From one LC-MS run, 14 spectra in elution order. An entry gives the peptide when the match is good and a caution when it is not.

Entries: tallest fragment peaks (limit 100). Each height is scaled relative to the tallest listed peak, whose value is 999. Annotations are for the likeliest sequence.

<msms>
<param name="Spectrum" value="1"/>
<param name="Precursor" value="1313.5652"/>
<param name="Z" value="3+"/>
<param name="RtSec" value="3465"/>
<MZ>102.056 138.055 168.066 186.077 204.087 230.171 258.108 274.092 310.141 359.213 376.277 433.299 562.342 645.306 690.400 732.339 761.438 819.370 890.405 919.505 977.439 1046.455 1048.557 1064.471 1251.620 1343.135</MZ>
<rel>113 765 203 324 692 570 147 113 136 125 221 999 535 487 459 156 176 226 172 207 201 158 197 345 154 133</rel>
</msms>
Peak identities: y1 (376.28), y2 (433.30), y3 (562.34), y4 (690.40), y5 (761.44), y7 (919.51), y8 (1048.56), b1 (359.21), b5 (645.31), b6 (732.34), b7 (819.37), b8 (890.41), b9 (977.44), b10 (1064.47), b10-H2O (1046.46), EQ internal (258.11), E immonium (102.06), tag ion (230.17)
Possible sequences:
1) (tmt)-EGGGDSSASSPTEEEQEQGEM(ox)SAC(cam)SDEGTAQEGK(tmt) selected as M+3 (65%)
2) (tmt)-EGGGDSSASSPTEEEQEQ(deam)GEM(ox)SAC(cam)SDEGTAQEGK(tmt) selected as M+2 (10%)
3) (tmt)-EGGGDSSASSPTEEEQ(deam)EQGEM(ox)SAC(cam)SDEGTAQEGK(tmt) selected as M+2 (10%)
A deamidated peptide is hard to tell from a heavier isotope of the unmodified one.
Protein: MARCKS-related protein (Marcksl1, P28667)

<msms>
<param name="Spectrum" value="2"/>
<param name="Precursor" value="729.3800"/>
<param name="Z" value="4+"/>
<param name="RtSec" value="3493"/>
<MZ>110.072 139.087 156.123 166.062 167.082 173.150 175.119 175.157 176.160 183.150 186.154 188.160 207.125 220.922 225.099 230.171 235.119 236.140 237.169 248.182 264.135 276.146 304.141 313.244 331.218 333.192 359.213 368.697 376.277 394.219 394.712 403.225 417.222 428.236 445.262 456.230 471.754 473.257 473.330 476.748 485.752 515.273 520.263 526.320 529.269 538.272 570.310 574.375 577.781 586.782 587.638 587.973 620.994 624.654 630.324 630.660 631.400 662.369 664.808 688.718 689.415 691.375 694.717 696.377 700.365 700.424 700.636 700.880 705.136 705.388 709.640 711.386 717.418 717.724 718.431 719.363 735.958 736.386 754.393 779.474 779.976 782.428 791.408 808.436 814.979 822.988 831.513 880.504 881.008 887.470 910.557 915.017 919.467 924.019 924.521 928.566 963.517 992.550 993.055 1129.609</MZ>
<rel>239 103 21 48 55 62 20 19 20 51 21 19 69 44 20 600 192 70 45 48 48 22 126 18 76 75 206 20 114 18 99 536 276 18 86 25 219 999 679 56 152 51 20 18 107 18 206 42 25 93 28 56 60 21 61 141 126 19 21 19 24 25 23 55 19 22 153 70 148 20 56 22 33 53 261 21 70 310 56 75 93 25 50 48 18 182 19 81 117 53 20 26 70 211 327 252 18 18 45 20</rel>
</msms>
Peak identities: y1 (376.28), y2 (473.33), y2(2+) (237.17), y3 (574.38), y4 (631.40), y5 (718.43), y6 (831.51), y7 (928.57), y10(2+) (735.96), y11(2+) (779.47), y12(2+) (822.99), y13(2+) (880.50), b1 (359.21), b2 (473.26), b3 (570.31), b5 (754.39), y5-H2O (700.42), y7-H2O (910.56), y14-H3PO4(2+) (915.02), b2-NH3 (456.23), b5-H2O (736.39), b7-H2O(2+) (485.75), b8-H3PO4(2+) (529.27), b9-H3PO4(2+) (586.78), a1 (331.22), a2 (445.26), PH-CO internal (207.13), PH internal (235.12), H immonium (110.07), tag ion (230.17), y11(2+) isotope (779.98), y13(2+) isotope (881.01)
Possible sequences:
1) (tmt)-ENPPSPHS(ph)N(deam)SSGK(tmt)QPLSGTPK(tmt) (75%)
2) (tmt)-ENPPS(ph)PHSNSSGK(tmt)QPLSGTPK(tmt) selected as M+1 (15%)
Protein: Swi5-dependent recombination DNA repair protein 1 homolog (Sfr1, Q8BP27)

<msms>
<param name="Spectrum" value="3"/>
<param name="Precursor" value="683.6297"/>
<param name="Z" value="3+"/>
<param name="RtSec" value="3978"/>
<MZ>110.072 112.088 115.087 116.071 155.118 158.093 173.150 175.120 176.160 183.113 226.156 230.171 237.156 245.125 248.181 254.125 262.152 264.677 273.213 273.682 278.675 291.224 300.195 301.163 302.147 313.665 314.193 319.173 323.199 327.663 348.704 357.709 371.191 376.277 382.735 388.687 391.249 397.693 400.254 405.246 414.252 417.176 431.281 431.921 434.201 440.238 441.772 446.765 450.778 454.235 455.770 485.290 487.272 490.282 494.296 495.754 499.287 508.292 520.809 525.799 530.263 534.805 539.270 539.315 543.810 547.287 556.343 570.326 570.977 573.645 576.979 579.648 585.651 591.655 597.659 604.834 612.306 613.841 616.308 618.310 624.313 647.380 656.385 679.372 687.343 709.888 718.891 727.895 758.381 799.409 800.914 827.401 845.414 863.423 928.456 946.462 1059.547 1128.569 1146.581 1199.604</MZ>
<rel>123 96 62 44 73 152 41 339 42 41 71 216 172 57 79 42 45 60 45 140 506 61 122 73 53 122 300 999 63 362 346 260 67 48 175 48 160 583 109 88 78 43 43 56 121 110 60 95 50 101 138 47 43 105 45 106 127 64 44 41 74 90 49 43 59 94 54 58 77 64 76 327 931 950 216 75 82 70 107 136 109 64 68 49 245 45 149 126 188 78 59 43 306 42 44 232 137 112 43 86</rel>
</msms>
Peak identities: y1 (175.12), y2 (262.15), y3 (319.17), y4 (434.20), y5 (547.29), b2(2+) (237.16), b3(2+) (327.66), y1-NH3 (158.09), y2-NH3 (245.13), y3-H2O (301.16), y3-NH3 (302.15), y4-NH3 (417.18), y5-NH3 (530.26), y6-H3PO4 (616.31), y7-H3PO4 (687.34), y8-H3PO4 (758.38), y9-H3PO4 (845.41), y10-H3PO4 (946.46), y11-H3PO4 (1059.55), b3-H3PO4 (556.34), b3-H3PO4(2+) (278.68), b4-H3PO4(2+) (314.19), b5-H3PO4(2+) (397.69), b6-H3PO4(2+) (454.24), R-NH3 immonium (112.09), tag ion (230.17)
Possible sequences:
1) (tmt)-SRT(ph)AS(ph)LTSAAS(ph)IDGSR (98%)
Mods: a TMT 6/10/11-plex tag on the N-terminus, phosphorylation on T3, phosphorylation on S5 and phosphorylation on S11
Bond coverage: 7 of 15
Protein: Protein NDRG2 (Ndrg2, Q9QYG0)

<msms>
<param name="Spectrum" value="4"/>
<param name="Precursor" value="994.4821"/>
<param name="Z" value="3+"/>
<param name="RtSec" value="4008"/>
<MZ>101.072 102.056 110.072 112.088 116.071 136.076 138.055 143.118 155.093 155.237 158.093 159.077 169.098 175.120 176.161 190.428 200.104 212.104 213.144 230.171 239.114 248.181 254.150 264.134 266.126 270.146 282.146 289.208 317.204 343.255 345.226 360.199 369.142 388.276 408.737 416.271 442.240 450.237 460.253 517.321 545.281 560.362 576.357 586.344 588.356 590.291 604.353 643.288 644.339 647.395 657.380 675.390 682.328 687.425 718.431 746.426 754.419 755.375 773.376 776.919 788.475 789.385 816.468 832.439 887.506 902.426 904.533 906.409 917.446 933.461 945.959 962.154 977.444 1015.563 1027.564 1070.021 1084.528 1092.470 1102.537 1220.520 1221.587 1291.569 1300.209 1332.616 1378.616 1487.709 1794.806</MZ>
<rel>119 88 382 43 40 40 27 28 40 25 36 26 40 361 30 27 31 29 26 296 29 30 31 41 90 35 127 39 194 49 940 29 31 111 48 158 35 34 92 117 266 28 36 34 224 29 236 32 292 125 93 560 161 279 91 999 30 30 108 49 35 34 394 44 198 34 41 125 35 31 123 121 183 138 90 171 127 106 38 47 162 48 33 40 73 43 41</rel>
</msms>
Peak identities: y1 (175.12), y3 (345.23), y4 (460.25), y6 (644.34), y7 (773.38), y8 (902.43), y10 (1102.54), b1 (317.20), b2 (416.27), b3 (517.32), b4 (604.35), b5 (675.39), b6 (746.43), b9 (1027.56), y1-NH3 (158.09), y4-H2O (442.24), y7-H2O (755.38), y10-H2O (1084.53), y11-H2O (1221.59), b4-H2O (586.34), b5-H2O (657.38), a1 (289.21), a2 (388.28), a4 (576.36), a5 (647.40), a6 (718.43), SA internal (159.08), AP internal (169.10), TH internal (239.11), PPS-H2O internal (264.13), HQ internal (266.13), PPS internal (282.15), PPSPA internal (450.24), Q immonium (101.07), E immonium (102.06), H immonium (110.07), R-NH3 immonium (112.09), tag ion (230.17)
Possible sequences:
1) (tmt)-SVTSAAPPSPAT(ph)THQHSLEEPSN(deam)GIR (90%)
Mods: a TMT 6/10/11-plex tag on the N-terminus, phosphorylation on T12 and deamidation on N23
Bond coverage: 14 of 25
Protein: A-kinase anchor protein 5 (Akap5, D3YVF0)

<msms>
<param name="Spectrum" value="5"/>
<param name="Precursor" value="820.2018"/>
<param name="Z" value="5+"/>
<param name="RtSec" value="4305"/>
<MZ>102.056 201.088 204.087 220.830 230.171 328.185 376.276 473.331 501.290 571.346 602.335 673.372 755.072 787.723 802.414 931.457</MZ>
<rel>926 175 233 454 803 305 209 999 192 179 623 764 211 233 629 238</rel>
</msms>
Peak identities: y1 (376.28), y2 (473.33), b3 (501.29), b4 (602.34), b5 (673.37), b6 (802.41), b7 (931.46), AE internal (201.09), E immonium (102.06), tag ion (230.17)
Possible sequences:
1) (tmt)-GDVTAEEAAGAS(ph)PAK(tmt)ANGQENGHVRSNGDLT(ph)PK(tmt) selected as M+1 (30%)
2) (tmt)-GDVTAEEAAGASPAK(tmt)ANGQENGHVRS(ph)NGDLT(ph)PK(tmt) selected as M+1 (5%)
3) (tmt)-GDVTAEEAAGAS(ph)PAK(tmt)ANGQEN(deam)GHVRS(ph)NGDLTPK(tmt) (5%)
4) (tmt)-GDVTAEEAAGAS(ph)PAK(tmt)AN(deam)GQENGHVRS(ph)NGDLTPK(tmt) (5%)

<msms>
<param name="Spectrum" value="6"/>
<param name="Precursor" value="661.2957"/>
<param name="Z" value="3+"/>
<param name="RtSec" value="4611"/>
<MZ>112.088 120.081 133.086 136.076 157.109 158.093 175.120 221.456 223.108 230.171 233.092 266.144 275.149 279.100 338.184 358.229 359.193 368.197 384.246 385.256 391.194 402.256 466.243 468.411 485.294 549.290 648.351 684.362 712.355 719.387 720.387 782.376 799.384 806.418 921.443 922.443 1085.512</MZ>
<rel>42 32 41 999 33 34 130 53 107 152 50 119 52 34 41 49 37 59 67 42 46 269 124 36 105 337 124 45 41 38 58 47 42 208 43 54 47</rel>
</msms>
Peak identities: y1 (175.12), y2 (338.18), y3 (466.24), b2 (402.26), b3 (549.29), b4 (712.36), b5 (799.38), y1-H2O (157.11), y1-NH3 (158.09), y5-H3PO4 (648.35), y6-H3PO4 (719.39), y7-H3PO4 (806.42), y8-H3PO4 (921.44), b2-H2O (384.25), b3-CH4SO (485.29), a4 (684.36), YD internal (279.10), R-NH3 immonium (112.09), Y immonium (136.08), tag ion (230.17), y6-H3PO4 isotope (720.39), y8-H3PO4 isotope (922.44)
Possible sequences:
1) (tmt)-ATM(ox)YSYDSAS(ph)IQYR selected as M+1 (90%)
Mods: a TMT 6/10/11-plex tag on the N-terminus, oxidation on M3 and phosphorylation on S10
Bond coverage: 7 of 13
Protein: Gamma-aminobutyric acid receptor subunit beta-1 (Gabrb1, P50571)

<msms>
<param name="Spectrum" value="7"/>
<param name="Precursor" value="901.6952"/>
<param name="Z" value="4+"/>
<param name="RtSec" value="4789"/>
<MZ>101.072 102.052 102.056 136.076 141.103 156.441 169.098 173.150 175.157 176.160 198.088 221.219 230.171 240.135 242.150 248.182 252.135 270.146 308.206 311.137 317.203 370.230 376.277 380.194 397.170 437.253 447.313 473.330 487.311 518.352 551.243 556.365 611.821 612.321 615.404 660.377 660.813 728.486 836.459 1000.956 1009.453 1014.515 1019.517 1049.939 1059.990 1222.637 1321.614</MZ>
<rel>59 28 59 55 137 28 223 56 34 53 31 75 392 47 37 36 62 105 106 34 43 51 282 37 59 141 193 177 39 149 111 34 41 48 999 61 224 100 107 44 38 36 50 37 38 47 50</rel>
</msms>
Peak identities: y1 (376.28), y2 (447.31), y3 (518.35), y4 (615.40), y4(2+) (308.21), y5 (728.49), b1 (397.17), b2-H3PO4 (370.23), b3-H3PO4 (551.24), b11-H3PO4(2+) (660.81), PA-CO internal (141.10), PA internal (169.10), PAA internal (240.14), PAT-H2O internal (252.14), PAT internal (270.15), Q immonium (101.07), E immonium (102.06), tag ion (230.17)
Possible sequences:
1) (tmt)-S(ph)AT(ph)PATDGRATPATEESTVPATQSSALPAAK(tmt) selected as M+1 (70%)
2) (tmt)-S(ph)ATPATDGRAT(ph)PATEESTVPATQSSALPAAK(tmt) selected as M+1 (5%)
These differ only in where the modification sits.

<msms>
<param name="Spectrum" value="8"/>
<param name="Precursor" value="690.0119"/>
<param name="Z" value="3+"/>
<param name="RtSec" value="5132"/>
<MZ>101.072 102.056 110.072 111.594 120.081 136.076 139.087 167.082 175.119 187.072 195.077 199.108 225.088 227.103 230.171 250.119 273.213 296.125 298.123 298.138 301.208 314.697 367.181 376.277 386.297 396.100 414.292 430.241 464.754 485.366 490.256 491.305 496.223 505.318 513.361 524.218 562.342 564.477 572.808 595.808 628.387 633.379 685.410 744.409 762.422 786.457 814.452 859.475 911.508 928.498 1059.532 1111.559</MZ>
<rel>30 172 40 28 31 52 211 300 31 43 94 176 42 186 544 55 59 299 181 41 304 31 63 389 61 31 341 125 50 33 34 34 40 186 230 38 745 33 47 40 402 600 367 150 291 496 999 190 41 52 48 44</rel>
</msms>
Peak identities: y1 (376.28), y2 (505.32), y3 (562.34), y4 (633.38), y5 (762.42), y6 (859.48), y6(2+) (430.24), b1 (301.21), b2 (414.29), b3 (513.36), b4 (628.39), b5 (685.41), b6 (814.45), b7 (911.51), y5-H2O (744.41), y7-H3PO4 (928.50), y7-H3PO4(2+) (464.75), y8-H3PO4 (1059.53), b9-H3PO4 (1111.56), a1 (273.21), a2 (386.30), a3 (485.37), a6 (786.46), GE internal (187.07), EP-CO internal (199.11), EP internal (227.10), PEA internal (298.14), PMS(ph) internal (396.10), E immonium (102.06), tag ion (230.17)
Possible sequences:
1) (tmt)-ALVN(deam)GEPMS(ph)PEAGEK(tmt) (90%)
Mods: a TMT 6/10/11-plex tag on the N-terminus, deamidation on N4, phosphorylation on S9 and a TMT 6/10/11-plex tag on K15
Bond coverage: 13 of 14
Protein: Serine/threonine-protein kinase LMTK3 (Lmtk3, Q5XJV6)

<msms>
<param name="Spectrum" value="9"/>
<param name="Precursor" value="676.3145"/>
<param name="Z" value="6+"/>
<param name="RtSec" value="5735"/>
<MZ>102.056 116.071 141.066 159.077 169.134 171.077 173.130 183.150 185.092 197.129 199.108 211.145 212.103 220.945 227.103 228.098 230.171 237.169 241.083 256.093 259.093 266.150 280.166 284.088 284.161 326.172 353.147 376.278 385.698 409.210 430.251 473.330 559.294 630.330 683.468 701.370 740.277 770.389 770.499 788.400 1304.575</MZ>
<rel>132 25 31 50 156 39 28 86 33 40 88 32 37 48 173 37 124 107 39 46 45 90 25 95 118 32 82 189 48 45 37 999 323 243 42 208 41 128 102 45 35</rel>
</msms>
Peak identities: y1 (376.28), y2 (473.33), y2(2+) (237.17), y4 (683.47), y5 (770.50), b2 (430.25), b3 (559.29), b4 (630.33), b5 (701.37), b6 (788.40), b12 (1304.58), b6-H2O (770.39), AS-H2O internal (141.07), AS internal (159.08), PV-CO internal (169.13), PL-CO internal (183.15), PS internal (185.09), PV internal (197.13), EP-CO internal (199.11), PL internal (211.15), EP internal (227.10), EE-H2O internal (241.08), EE internal (259.09), PVS-H2O internal (266.15), PVS internal (284.16), PEV internal (326.17), E immonium (102.06), tag ion (230.17)
Possible sequences:
1) (tmt)-AEEAASASADGDPSGEEEEPEVTSS(ph)DTGAPVSPLPK(tmt) selected as M+1 (20%)
2) (tmt)-AEEAASASADGDPSGEEEEPEVTS(ph)SDTGAPVSPLPK(tmt) selected as M+1 (20%)
3) (tmt)-AEEAASASADGDPS(ph)GEEEEPEVTSSDTGAPVSPLPK(tmt) selected as M+1 (15%)
4) (tmt)-AEEAASASADGDPSGEEEEPEVTSSDT(ph)GAPVSPLPK(tmt) selected as M+1 (15%)
These differ only in where the modification sits.

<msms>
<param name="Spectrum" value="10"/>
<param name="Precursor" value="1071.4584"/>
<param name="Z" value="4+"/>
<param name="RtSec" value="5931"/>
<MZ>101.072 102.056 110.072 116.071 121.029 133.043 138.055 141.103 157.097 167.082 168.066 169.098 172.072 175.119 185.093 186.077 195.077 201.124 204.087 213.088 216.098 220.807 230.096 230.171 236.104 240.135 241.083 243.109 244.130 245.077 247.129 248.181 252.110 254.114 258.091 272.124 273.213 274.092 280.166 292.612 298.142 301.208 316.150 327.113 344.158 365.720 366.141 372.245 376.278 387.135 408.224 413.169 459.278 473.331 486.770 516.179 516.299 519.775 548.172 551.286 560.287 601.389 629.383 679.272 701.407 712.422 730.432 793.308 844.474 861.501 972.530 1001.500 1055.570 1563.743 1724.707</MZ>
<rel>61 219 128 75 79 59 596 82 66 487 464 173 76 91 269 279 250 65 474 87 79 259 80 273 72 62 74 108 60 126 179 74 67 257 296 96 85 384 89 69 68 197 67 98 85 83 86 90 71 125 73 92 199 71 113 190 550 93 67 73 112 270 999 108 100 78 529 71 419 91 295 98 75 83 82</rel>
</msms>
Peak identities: y2 (247.13), y16 (1724.71), b1 (301.21), b2 (372.25), b3 (459.28), b4 (516.30), b5 (629.38), b6 (730.43), b7 (844.47), b8 (972.53), b13 (1563.74), b6-H2O (712.42), b9-CH4SO (1055.57), a1 (273.21), a5 (601.39), ASG internal (216.10), PSS-H2O internal (254.11), PSS internal (272.12), EAP internal (298.14), SID internal (316.15), TNQ internal (344.16), PC(cam)E internal (387.14), PAED internal (413.17), PC(cam)EE internal (516.18), PAEDEH internal (679.27), Q immonium (101.07), E immonium (102.06), H immonium (110.07), C(cam) immonium (133.04), tag ion (230.17)
Possible sequences:
1) (tmt)-AASGITNQM(ox)SIDELS(ph)PC(cam)EEEAPSSPAEDEHNQN(deam)GNLD (50%)
2) (tmt)-AASGITNQM(ox)SIDELS(ph)PC(cam)EEEAPSSPAEDEHNQNGN(deam)LD (10%)
3) (tmt)-AASGITNQM(ox)SIDELS(ph)PC(cam)EEEAPSSPAEDEHN(deam)QNGNLD (10%)
4) (tmt)-AASGITNQM(ox)SIDELSPC(cam)EEEAPSS(ph)PAEDEHNQNGNLD selected as M+1 (10%)

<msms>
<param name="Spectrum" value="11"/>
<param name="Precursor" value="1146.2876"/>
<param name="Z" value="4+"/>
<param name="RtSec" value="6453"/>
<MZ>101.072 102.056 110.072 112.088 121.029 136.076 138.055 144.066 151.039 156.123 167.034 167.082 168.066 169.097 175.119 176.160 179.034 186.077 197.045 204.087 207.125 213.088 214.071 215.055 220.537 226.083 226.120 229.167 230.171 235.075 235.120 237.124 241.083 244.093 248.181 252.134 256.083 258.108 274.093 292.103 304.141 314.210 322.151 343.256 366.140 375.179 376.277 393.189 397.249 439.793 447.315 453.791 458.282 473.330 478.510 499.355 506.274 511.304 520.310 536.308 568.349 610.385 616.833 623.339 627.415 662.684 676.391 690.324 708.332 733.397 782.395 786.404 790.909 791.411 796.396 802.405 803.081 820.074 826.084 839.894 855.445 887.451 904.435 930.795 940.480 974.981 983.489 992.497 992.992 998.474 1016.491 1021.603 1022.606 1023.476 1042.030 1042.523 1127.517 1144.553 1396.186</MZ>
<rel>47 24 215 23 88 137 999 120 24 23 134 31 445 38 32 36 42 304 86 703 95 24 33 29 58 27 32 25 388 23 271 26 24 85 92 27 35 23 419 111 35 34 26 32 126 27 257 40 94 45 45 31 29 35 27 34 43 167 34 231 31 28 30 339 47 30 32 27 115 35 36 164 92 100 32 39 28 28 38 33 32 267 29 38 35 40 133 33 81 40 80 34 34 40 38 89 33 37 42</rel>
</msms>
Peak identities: y1 (376.28), y2 (536.31), y3 (623.34), y4 (786.40), y5 (887.45), y6 (1016.49), y7 (1144.55), b1 (343.26), b2 (499.36), b3 (627.42), b3(2+) (314.21), b8(2+) (616.83), b12(2+) (839.89), y6-H2O (998.47), y7-NH3 (1127.52), b3-NH3 (610.39), b5-H3PO4(2+) (397.25), b6-H3PO4(2+) (453.79), b7-H3PO4 (1021.60), b7-H3PO4(2+) (511.30), b11-H3PO4(2+) (733.40), b12-H3PO4(2+) (790.91), b16-H3PO4(2+) (992.50), b17-H3PO4(2+) (1042.03), PHS-H2O internal (304.14), PHS internal (322.15), PHSA internal (393.19), PHSAI internal (506.27), Q immonium (101.07), E immonium (102.06), H immonium (110.07), R-NH3 immonium (112.09), Y immonium (136.08), tag ion (230.17), b12-H3PO4(2+) isotope (791.41), b16-H3PO4(2+) isotope (992.99), b7-H3PO4 isotope (1022.61), b17-H3PO4(2+) isotope (1042.52)
Possible sequences:
1) (tmt)-IRQPS(ph)IDLTDDDQTSSVPHSAISDIM(ox)SSDQETYSC(cam)K(tmt) selected as M+1 (99%)
Mods: a TMT 6/10/11-plex tag on the N-terminus, phosphorylation on S5, oxidation on M26, carbamidomethylation on C35 and a TMT 6/10/11-plex tag on K36
Bond coverage: 12 of 35
Protein: Centrosomal protein of 170 kDa (Cep170, Q6A065)

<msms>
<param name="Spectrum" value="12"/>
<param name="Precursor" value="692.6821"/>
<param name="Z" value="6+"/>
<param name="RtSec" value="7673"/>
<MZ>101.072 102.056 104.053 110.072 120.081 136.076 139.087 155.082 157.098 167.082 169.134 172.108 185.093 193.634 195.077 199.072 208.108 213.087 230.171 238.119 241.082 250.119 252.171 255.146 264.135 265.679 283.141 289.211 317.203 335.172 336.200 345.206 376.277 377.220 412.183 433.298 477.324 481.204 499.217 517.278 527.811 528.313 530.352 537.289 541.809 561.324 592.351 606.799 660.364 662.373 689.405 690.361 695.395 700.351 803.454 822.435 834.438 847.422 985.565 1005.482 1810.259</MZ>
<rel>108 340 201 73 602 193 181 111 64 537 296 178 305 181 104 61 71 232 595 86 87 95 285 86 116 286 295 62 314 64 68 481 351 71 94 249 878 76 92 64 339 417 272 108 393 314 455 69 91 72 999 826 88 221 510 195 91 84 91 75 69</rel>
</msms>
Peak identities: y1 (376.28), y2 (477.32), y3 (592.35), y4 (689.41), y4(2+) (345.21), b1 (317.20), b3 (561.32), b4 (690.36), b5 (803.45), y4-H2O(2+) (336.20), b7-H3PO4 (985.57), a1 (289.21), a4 (662.37), PG internal (155.08), PS-CO internal (157.10), PS-H2O internal (167.08), PS internal (185.09), PD internal (213.09), PGQ internal (283.14), PGQE internal (412.18), PGQES internal (499.22), Q immonium (101.07), E immonium (102.06), M immonium (104.05), F immonium (120.08), tag ion (230.17)
Possible sequences:
1) (tmt)-SPFEIIS(ph)PPAS(ph)PPEMTGQRVPSAPGQESPVPDTK(tmt) selected as M+2 (40%)
2) (tmt)-SPFEIIS(ph)PPASPPEMTGQRVPSAPGQES(ph)PVPDTK(tmt) selected as M+2 (35%)
3) (tmt)-SPFEIIS(ph)PPASPPEMTGQRVPS(ph)APGQESPVPDTK(tmt) selected as M+2 (5%)
These differ only in where the modification sits.

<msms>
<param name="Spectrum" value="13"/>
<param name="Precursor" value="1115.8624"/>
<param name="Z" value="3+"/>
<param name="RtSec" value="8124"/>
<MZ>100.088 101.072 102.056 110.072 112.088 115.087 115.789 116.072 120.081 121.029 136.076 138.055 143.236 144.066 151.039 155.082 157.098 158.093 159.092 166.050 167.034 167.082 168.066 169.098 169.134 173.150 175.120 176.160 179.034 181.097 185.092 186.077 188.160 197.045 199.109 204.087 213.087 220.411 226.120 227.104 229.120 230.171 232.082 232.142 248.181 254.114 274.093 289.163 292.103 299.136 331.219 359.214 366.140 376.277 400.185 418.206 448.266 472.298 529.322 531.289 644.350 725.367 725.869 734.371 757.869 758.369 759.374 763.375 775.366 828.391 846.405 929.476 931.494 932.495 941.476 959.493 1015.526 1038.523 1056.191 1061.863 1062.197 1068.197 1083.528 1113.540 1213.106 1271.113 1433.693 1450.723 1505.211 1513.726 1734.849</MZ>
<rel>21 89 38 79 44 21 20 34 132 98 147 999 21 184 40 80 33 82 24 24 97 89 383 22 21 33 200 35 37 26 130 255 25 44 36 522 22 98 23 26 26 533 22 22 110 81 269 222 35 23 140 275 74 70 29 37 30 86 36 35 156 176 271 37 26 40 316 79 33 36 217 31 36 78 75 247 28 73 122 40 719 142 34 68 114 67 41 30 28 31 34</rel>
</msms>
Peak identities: y1 (175.12), y2 (232.14), y3 (289.16), y4 (418.21), y5 (531.29), b1 (359.21), b2 (472.30), b3 (529.32), b4 (644.35), b5 (759.37), b6 (846.41), b7 (959.49), y1-NH3 (158.09), y7-H3PO4 (763.38), y13-H3PO4 (1513.73), b6-H2O (828.39), b7-H2O (941.48), b8-H2O (1038.52), a1 (331.22), a7 (931.49), PSSQ internal (400.19), Q immonium (101.07), E immonium (102.06), R-NH3 immonium (112.09), F immonium (120.08), Y immonium (136.08), tag ion (230.17), a7 isotope (932.50)
Possible sequences:
1) (tmt)-ELGDDSLPSSQFLDGM(ox)NYLRYS(ph)LEGGR selected as M+1 (80%)
2) (tmt)-ELGDDSLPS(ph)SQFLDGM(ox)NYLRYSLEGGR selected as M+1 (5%)
3) (tmt)-ELGDDSLPSS(ph)QFLDGM(ox)NYLRYSLEGGR selected as M+1 (5%)
These differ only in where the modification sits.
Protein: Ankyrin-2 (Ank2, Q8C8R3)

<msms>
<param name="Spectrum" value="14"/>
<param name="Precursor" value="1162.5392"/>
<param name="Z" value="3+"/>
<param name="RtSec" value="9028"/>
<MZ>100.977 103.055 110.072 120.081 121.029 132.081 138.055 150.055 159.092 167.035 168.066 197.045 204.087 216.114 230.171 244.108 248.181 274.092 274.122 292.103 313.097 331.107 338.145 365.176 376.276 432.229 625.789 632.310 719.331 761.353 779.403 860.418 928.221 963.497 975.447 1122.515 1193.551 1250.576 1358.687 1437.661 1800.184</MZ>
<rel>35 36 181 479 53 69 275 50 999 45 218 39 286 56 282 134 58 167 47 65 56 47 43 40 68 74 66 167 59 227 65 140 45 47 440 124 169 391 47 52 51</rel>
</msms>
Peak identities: b2 (432.23), b4 (632.31), b5 (761.35), b6 (860.42), b7 (975.45), b8 (1122.52), b9 (1193.55), b10 (1250.58), y8-H3PO4 (779.40), y10-H3PO4 (963.50), GW-CO internal (216.11), GW internal (244.11), LC(cam) internal (274.12), H immonium (110.07), F immonium (120.08), W immonium (159.09), tag ion (230.17)
Possible sequences:
1) (tmt)-SDAEEVDFAGWLC(cam)STIGLNQPST(ph)PTHAASI selected as M+2 (35%)
2) (tmt)-SDAEEVDFAGWLC(cam)STIGLNQPSTPTHAAS(ph)I selected as M+2 (25%)
3) (tmt)-SDAEEVDFAGWLC(cam)STIGLNQPSTPT(ph)HAASI selected as M+2 (25%)
These differ only in where the modification sits.
Protein: Dual specificity mitogen-activated protein kinase kinase 1 (Map2k1, P31938)

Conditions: The sample under study is from Mus musculus. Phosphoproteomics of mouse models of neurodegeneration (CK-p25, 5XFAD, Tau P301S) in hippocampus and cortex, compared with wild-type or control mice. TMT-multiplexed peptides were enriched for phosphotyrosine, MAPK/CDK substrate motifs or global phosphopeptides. Conditions of this sample: method: TMT labelled, phosphopeptide enrichment, LC-MS/MS. The peptides result from digestion with trypsin. The fragmentation method was HCD.